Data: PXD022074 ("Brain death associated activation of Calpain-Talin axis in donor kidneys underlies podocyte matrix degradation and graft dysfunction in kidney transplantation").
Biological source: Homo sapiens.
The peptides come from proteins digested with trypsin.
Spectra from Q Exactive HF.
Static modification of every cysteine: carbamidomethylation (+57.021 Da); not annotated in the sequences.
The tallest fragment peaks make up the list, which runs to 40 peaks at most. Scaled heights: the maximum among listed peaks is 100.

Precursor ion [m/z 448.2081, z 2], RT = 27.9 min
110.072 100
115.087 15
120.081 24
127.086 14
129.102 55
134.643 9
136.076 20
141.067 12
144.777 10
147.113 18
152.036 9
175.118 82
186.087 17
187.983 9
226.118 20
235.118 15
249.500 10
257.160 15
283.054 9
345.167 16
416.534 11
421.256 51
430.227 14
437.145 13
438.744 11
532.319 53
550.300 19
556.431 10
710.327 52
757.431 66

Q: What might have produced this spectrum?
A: ANCEFVR (confidence 0.95)

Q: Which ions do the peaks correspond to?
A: 120.081 is immonium F; 175.118 is y1; 186.087 is b2; 257.160 is y2-NH3; 421.256 is y3; 437.145 is int CEF; 550.300 is y4; 710.327 is y5